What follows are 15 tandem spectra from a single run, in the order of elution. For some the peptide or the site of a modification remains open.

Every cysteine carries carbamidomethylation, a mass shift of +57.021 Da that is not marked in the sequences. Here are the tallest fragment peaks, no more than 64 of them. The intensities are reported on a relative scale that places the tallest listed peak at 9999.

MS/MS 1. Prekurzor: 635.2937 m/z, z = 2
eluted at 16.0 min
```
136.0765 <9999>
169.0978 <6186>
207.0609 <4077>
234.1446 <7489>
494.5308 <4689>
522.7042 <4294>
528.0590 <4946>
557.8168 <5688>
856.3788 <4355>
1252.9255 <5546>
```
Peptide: APSM[Oxidation]NDQLYSK - about even
Matched peaks:
- 136.08: immonium Y
- 169.10: b2
- 234.14: y2

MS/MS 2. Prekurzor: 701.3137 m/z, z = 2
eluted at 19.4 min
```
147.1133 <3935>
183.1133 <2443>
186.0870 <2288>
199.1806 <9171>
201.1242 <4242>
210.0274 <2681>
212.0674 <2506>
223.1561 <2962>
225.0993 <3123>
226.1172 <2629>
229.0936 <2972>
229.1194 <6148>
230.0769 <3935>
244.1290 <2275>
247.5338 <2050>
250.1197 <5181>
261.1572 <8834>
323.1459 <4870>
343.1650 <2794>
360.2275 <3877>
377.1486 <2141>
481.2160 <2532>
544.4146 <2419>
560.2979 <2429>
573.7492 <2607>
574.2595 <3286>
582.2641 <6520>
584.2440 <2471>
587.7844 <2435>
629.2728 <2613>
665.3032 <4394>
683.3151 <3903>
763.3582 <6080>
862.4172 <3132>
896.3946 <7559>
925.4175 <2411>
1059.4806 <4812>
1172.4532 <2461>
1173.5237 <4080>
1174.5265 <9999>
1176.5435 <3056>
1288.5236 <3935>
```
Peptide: IDNYDEEYVNK - almost certain
Residues whose order the peaks leave open: D5-Y8
Matched peaks:
- 147.11: y1
- 201.12: a2
- 229.12: b2
- 244.13: y2-NH3
- 261.16: y2
- 343.17: b3
- 360.23: y3
- 763.36: y6-H2O
- 896.39: y7
- 1059.48: y8
- 1173.52: y9
- 1288.52: y10

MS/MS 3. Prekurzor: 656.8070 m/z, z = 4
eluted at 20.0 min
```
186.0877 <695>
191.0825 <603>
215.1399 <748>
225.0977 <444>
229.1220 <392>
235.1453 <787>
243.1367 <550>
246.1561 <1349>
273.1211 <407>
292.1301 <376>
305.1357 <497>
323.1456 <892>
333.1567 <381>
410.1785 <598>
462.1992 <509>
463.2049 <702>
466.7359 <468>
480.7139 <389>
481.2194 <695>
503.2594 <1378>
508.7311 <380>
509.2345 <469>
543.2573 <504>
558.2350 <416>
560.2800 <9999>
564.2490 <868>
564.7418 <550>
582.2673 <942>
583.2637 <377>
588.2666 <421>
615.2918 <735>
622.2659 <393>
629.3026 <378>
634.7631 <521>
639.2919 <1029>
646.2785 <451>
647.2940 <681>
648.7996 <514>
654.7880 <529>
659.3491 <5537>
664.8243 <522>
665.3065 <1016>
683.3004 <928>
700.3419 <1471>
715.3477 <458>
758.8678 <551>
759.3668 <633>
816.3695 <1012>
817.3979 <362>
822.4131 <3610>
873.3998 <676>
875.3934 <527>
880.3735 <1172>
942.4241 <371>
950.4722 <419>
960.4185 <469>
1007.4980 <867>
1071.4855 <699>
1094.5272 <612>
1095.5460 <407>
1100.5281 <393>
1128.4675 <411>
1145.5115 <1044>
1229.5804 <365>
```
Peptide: NKDETYEIDSTVENDSHDGSLKK - highly likely
Residues whose order the peaks leave open: N1-T5, Y6-E7, N14-K23
Matched peaks:
- 588.27: b5
- 615.29: y11(2+)
- 664.82: y12(2+)
- 715.35: y13(2+)
- 758.87: y14(2+)
- 759.37: y14(2+) M+1
- 816.37: y15(2+)
- 880.37: b7
- 1100.53: y10
- 1229.58: y11

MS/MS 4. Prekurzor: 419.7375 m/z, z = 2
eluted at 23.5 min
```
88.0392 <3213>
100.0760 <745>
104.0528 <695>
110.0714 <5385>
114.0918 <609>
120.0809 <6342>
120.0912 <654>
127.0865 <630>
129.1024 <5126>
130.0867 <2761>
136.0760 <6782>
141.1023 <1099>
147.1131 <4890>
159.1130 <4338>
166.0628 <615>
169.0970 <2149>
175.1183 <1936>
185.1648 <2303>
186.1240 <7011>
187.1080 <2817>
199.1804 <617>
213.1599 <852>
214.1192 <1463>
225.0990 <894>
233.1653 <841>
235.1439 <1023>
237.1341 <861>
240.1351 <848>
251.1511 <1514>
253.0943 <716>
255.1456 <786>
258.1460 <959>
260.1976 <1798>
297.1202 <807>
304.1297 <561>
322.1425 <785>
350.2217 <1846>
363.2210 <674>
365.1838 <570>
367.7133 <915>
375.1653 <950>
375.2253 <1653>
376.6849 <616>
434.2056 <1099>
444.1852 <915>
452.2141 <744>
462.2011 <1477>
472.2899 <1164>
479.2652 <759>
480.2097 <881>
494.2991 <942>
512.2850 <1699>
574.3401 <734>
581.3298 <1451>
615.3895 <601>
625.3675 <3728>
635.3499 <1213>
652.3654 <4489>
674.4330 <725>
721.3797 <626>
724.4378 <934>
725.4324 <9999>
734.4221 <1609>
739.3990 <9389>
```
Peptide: VSASSFIK - almost certain
Residues whose order the peaks leave open: S5-F6
Matched peaks:
- 120.08: immonium F
- 129.10: y1-H2O
- 130.09: y1-NH3
- 147.11: y1
- 159.11: a2
- 169.10: b2-H2O
- 187.11: b2
- 240.14: b3-H2O
- 258.15: b3
- 260.20: y2
- 304.13: internal SSF-H2O
- 322.14: internal SSF
- 494.30: y4
- 581.33: y5
- 652.37: y6
- 739.40: y7

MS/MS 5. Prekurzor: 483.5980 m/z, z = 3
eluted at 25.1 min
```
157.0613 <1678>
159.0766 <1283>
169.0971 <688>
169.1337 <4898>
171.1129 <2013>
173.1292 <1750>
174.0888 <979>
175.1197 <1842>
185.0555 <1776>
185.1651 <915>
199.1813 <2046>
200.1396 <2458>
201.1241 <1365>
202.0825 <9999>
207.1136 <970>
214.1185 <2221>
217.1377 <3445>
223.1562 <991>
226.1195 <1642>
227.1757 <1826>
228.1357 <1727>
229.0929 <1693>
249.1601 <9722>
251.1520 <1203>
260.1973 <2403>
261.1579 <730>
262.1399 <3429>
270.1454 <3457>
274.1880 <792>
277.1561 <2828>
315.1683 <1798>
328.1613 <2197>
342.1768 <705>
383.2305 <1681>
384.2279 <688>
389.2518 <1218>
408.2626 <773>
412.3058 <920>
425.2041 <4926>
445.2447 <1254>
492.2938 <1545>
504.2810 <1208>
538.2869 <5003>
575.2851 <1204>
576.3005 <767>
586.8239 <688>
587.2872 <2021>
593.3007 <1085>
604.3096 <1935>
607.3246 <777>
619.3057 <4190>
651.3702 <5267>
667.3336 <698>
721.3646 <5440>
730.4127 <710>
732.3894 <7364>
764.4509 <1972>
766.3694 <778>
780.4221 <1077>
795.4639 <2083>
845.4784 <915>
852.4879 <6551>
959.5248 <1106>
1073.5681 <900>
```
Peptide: YIVNNIIDDNKK - almost certain
Residues whose order the peaks leave open: Y1-I2, N10-K12
Matched peaks:
- 249.16: a2
- 277.16: b2
- 328.16: internal VNN
- 342.18: internal NNI
- 389.25: y3
- 504.28: y4
- 586.82: y10(2+)
- 587.29: b5-NH3
- 604.31: b5
- 619.31: y5
- 732.39: y6
- 845.48: y7
- 959.52: y8
- 1073.57: y9
Probably co-isolated: LGGTTYIIK (2+, m/z 483.29): b2 171.11, b3 228.14, y2 260.20, b6 593.30, y7 795.46, y8 852.49

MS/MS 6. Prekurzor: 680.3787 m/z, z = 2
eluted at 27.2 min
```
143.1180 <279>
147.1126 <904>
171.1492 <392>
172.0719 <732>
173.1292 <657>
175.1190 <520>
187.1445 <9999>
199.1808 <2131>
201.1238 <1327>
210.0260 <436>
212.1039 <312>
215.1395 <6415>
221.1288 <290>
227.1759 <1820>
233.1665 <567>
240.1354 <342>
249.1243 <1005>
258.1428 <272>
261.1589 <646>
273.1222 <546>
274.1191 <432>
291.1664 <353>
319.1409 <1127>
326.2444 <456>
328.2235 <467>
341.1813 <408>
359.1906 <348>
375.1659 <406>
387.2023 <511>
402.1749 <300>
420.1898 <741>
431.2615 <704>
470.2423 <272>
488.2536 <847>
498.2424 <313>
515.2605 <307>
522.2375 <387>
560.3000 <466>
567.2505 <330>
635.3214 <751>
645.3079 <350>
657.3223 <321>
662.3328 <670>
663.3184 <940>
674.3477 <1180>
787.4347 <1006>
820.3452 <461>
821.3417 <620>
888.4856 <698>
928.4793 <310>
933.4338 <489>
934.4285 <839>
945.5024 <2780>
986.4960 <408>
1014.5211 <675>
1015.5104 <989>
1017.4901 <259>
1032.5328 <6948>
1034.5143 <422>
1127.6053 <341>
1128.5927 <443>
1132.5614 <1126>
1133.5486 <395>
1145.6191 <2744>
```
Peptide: TLISGTLNENGIK - almost certain
Residues whose order the peaks leave open: T1-L2, N10-I12
Matched peaks:
- 147.11: y1
- 172.07: internal NG
- 173.13: internal IS-CO
- 187.14: a2
- 199.18: internal LI-CO
- 201.12: internal IS
- 215.14: b2
- 227.18: internal LI
- 240.14: internal ISG-H2O
- 258.14: internal ISG
- 328.22: b3
- 359.19: internal ISGT
- 431.26: y4
- 560.30: y5
- 657.32: y6-NH3
- 674.35: y6
- 787.43: y7
- 888.49: y8
- 928.48: y9-NH3
- 945.50: y9
- 1014.52: y10-H2O
- 1015.51: y10-NH3
- 1032.53: y10
- 1127.61: y11-H2O
- 1128.59: y11-NH3
- 1145.62: y11

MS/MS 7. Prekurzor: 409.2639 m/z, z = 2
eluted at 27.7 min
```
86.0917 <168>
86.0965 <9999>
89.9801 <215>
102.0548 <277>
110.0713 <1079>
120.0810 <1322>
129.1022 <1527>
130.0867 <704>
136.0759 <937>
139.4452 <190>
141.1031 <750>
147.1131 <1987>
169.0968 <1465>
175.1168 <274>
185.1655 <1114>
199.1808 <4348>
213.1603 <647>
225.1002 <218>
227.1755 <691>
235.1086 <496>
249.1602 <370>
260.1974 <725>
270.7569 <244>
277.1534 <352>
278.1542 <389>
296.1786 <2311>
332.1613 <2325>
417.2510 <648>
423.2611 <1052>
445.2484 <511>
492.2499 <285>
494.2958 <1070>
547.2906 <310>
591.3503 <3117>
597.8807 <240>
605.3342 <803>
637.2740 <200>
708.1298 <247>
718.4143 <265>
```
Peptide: LLPAYLK - almost certain
Residues whose order the peaks leave open: none
Matched peaks:
- 86.10: immonium L/I
- 129.10: y1-H2O
- 130.09: y1-NH3
- 136.08: immonium Y
- 141.10: internal PA-CO
- 147.11: y1
- 169.10: internal PA
- 199.18: a2
- 227.18: b2
- 235.11: internal AY
- 249.16: internal YL-CO
- 260.20: y2
- 277.15: internal YL
- 296.18: y5(2+)
- 332.16: internal PAY
- 423.26: y3
- 445.25: internal LPAY
- 494.30: y4
- 591.35: y5

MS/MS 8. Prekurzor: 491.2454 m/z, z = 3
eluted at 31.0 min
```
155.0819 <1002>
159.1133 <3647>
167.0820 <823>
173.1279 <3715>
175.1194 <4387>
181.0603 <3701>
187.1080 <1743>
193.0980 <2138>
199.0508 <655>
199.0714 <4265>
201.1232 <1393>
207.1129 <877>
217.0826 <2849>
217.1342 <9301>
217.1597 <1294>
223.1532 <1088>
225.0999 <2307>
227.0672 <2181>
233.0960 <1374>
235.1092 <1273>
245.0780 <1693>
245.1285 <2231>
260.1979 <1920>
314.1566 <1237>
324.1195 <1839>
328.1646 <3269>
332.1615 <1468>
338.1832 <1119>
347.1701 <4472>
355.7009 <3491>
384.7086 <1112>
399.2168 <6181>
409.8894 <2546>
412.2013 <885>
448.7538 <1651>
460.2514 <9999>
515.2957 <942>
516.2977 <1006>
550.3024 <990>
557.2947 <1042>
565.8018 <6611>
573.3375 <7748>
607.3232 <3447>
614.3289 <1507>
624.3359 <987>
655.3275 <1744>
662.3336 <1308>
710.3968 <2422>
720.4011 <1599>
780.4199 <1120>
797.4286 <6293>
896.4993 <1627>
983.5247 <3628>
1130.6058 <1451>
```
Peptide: EDPFSVSHIIGDR - almost certain
Residues whose order the peaks leave open: E1-D2, G11-D12
Matched peaks:
- 159.11: internal SV-CO
- 175.12: y1
- 187.11: internal SV
- 207.11: internal FS-CO
- 217.08: a2
- 217.13: internal PF-CO
- 225.10: internal SH
- 227.07: b2-H2O
- 235.11: internal FS
- 245.08: b2
- 245.13: internal PF
- 324.12: b3-H2O
- 332.16: internal PFS
- 338.18: internal SHI
- 347.17: y3
- 355.70: y6(2+)
- 399.22: y7(2+)
- 409.89: y11(3+)
- 448.75: y8(2+)
- 460.25: y4
- 557.29: y10-NH3(2+)
- 565.80: y10(2+)
- 573.34: y5
- 614.33: y11(2+)
- 710.40: y6
- 797.43: y7
- 896.50: y8
- 983.52: y9
- 1130.61: y10

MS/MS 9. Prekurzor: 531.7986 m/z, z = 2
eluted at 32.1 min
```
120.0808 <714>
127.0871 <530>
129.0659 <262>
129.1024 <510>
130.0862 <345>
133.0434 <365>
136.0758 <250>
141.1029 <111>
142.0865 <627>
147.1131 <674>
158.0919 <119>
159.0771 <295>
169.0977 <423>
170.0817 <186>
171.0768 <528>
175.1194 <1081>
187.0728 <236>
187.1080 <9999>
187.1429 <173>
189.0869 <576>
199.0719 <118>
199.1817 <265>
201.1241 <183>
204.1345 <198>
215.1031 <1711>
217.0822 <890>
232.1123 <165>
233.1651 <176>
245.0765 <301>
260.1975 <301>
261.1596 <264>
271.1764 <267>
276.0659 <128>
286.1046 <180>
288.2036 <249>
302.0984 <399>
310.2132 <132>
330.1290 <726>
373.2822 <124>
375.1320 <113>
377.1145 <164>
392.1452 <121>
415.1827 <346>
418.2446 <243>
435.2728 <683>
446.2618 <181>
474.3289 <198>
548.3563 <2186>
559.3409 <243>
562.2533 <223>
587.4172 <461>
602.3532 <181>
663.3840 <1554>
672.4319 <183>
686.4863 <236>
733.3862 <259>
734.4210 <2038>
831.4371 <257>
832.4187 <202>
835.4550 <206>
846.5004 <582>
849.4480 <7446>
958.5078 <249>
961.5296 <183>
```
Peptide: TDCVLTLIK - highly likely
Residues whose order the peaks leave open: none
Matched peaks:
- 129.10: y1-H2O
- 130.09: y1-NH3
- 133.04: immonium C(cam)
- 147.11: y1
- 189.09: a2
- 199.07: b2-H2O
- 217.08: b2
- 260.20: y2
- 373.28: y3
- 377.11: b3
- 474.33: y4
- 587.42: y5
- 686.49: y6
- 846.50: y7
- 961.53: y8
Probably co-isolated: DVDADLFIR (2+, m/z 532.28): y1 175.12, b2 215.10, y2 288.20, b3 330.13, y3 435.27, y4 548.36, y5 663.38, y6 734.42, y7 849.45

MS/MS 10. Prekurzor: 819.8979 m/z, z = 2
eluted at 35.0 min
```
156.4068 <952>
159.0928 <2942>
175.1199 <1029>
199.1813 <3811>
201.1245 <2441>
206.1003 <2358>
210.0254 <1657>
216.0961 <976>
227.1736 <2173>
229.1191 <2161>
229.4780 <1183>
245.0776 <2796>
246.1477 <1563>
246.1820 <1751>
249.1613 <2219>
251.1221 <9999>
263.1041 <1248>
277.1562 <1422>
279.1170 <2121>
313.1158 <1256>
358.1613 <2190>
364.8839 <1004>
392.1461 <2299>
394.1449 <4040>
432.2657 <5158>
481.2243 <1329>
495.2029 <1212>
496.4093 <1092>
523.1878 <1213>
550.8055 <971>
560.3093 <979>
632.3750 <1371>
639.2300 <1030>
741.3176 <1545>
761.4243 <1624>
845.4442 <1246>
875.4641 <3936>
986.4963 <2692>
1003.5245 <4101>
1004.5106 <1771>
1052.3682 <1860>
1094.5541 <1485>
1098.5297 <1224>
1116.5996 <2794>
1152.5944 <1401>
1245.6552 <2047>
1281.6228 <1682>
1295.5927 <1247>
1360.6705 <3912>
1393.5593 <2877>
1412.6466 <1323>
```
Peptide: MFDELQNESIWVK - almost certain
Residues whose order the peaks leave open: M1-F2, S9-I10, V12-K13
Matched peaks:
- 159.09: immonium W
- 201.12: internal SI
- 245.08: internal DE
- 246.18: y2
- 251.12: a2
- 263.10: internal FD
- 279.12: b2
- 358.16: internal DEL
- 392.15: internal FDE
- 394.14: b3
- 432.27: y3
- 523.19: b4
- 632.38: y5
- 761.42: y6
- 875.46: y7
- 986.50: y8-NH3
- 1003.52: y8
- 1116.60: y9
- 1245.66: y10
- 1360.67: y11

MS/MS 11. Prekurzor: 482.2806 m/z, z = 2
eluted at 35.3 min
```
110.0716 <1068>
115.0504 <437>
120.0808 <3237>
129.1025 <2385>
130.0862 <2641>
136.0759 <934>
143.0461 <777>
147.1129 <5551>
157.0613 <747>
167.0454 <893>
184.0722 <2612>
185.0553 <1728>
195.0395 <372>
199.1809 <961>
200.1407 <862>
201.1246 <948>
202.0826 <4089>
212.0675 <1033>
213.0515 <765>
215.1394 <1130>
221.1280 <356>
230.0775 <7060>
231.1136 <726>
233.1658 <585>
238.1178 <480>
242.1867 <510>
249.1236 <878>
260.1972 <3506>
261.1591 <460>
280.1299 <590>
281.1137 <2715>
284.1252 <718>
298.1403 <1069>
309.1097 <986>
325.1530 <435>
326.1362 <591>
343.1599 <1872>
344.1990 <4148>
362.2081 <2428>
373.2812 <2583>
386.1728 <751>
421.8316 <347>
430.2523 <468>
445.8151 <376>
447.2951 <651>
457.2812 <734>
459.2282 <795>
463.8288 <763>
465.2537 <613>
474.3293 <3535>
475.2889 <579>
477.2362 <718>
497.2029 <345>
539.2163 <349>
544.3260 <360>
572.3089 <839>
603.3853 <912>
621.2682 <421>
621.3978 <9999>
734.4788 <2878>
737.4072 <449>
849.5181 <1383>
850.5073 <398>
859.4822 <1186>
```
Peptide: NDIFTLIK - almost certain
Residues whose order the peaks leave open: N1-D2
Matched peaks:
- 120.08: immonium F
- 129.10: y1-H2O
- 130.09: y1-NH3
- 147.11: y1
- 202.08: a2
- 212.07: b2-H2O
- 213.05: b2-NH3
- 215.14: internal TL
- 221.13: internal FT-CO
- 230.08: b2
- 231.11: internal FT-H2O
- 233.17: internal IF-CO
- 242.19: y2-H2O
- 249.12: internal FT
- 260.20: y2
- 261.16: internal IF
- 325.15: b3-H2O
- 326.14: b3-NH3
- 343.16: b3
- 344.20: internal IFT-H2O
- 362.21: internal IFT
- 373.28: y3
- 474.33: y4
- 475.29: internal IFTL
- 477.24: internal DIFT
- 603.39: y5-H2O
- 621.40: y5
- 734.48: y6

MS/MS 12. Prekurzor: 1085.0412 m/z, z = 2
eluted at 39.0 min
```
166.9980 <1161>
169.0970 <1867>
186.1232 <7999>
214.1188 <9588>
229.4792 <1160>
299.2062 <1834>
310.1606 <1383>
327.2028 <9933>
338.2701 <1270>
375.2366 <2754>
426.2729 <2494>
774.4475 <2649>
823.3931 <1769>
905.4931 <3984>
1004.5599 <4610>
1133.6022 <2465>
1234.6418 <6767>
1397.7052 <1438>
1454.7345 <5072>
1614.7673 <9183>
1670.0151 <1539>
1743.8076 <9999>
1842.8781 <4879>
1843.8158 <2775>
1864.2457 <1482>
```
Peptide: NVLVECGYTEVMTNALLSR - almost certain
Residues whose order the peaks leave open: N1-V2, T13-L16, L17-R19
Matched peaks:
- 186.12: a2
- 214.12: b2
- 299.21: a3
- 327.20: b3
- 375.24: y3
- 426.27: b4
- 774.45: y7
- 905.49: y8
- 1004.56: y9
- 1133.60: y10
- 1234.64: y11
- 1397.71: y12
- 1454.73: y13
- 1614.77: y14
- 1743.81: y15
- 1842.88: y16

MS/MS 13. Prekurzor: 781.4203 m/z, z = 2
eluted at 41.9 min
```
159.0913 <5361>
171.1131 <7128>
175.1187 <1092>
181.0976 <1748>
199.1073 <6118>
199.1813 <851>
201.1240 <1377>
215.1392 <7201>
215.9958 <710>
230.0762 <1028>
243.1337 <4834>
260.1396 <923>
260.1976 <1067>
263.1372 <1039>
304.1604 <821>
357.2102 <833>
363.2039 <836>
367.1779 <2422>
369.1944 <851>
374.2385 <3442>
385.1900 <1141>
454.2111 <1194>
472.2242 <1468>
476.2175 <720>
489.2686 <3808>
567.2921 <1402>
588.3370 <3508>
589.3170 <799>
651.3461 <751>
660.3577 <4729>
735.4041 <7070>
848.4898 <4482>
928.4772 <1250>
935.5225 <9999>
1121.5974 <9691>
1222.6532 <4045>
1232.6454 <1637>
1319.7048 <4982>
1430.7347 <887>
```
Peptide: LEPTWSLFVDNLK - almost certain
Residues whose order the peaks leave open: L1-E2, L12-K13
Matched peaks:
- 159.09: immonium W
- 171.11: internal PT-CO
- 181.10: internal PT-H2O
- 199.11: internal PT
- 201.12: internal SL
- 215.14: a2
- 230.08: internal DN
- 243.13: b2
- 260.20: y2
- 357.21: y3-NH3
- 367.18: internal PTW-H2O
- 374.24: y3
- 385.19: internal PTW
- 472.22: internal PTWS
- 476.22: internal FVDN
- 489.27: y4
- 588.34: y5
- 651.35: y11-H2O(2+)
- 660.36: y11(2+)
- 735.40: y6
- 848.49: y7
- 935.52: y8
- 1121.60: y9
- 1222.65: y10
- 1319.70: y11
- 1430.73: y12-H2O

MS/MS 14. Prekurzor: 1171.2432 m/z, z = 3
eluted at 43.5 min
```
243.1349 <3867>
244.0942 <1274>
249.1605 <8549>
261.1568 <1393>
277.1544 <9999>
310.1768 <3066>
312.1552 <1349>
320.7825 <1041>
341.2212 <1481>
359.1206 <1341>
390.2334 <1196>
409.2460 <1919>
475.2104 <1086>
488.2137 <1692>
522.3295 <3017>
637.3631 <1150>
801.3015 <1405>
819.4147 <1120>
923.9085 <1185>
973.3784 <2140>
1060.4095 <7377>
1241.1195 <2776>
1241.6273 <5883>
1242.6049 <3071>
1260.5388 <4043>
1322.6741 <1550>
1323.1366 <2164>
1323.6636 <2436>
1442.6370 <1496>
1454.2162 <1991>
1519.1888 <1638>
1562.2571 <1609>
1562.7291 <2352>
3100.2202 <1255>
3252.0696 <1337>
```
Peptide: YLISEFDYPNFEIDDTVKNEMNQAILVYK - highly likely
Residues whose order the peaks leave open: Y1-L2, S4-Y8, P9-K18, N19-I25, Y28-K29
Matched peaks:
- 249.16: a2
- 277.15: b2
- 310.18: y2
- 390.23: b3
- 409.25: y3
- 488.21: internal PNFE
- 522.33: y4
- 1241.12: y21(2+)
- 1241.63: y21(2+) M+1
- 1322.67: y11

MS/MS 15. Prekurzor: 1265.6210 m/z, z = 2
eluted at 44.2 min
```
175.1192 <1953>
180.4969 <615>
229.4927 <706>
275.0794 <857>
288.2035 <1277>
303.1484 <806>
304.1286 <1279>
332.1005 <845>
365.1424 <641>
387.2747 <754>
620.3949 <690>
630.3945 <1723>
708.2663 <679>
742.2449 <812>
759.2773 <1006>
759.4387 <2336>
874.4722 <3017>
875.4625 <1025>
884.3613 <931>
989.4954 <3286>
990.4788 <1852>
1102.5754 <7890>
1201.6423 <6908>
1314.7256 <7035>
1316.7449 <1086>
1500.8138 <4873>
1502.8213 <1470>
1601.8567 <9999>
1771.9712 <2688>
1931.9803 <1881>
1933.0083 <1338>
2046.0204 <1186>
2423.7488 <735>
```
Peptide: FSSYNCGITWLVLDDEGSVVLR - almost certain
Residues whose order the peaks leave open: F1-Y4, G7-I8, G17-V19
Matched peaks:
- 175.12: y1
- 275.08: internal NC
- 288.20: y2
- 304.13: b3-H2O
- 332.10: internal NCG
- 387.27: y3
- 630.39: y6
- 742.24: b6-NH3
- 759.28: b6
- 759.44: y7
- 874.47: y8
- 989.50: y9
- 1102.58: y10
- 1201.64: y11
- 1314.73: y12
- 1500.81: y13
- 1601.86: y14
- 1771.97: y16
- 1931.98: y17
- 2046.02: y18

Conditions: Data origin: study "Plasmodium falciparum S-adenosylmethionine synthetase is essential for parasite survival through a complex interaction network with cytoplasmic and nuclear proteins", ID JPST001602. Sample conditions: organism: Plasmodium falciparum; strain: NF54; extract: streptavidin pull-down of biotinylated proteins; method: nanoLC-MS/MS Orbitrap Exploris 480 DDA positive mode. The protease here was trypsin. Peptide fragmentation: HCD.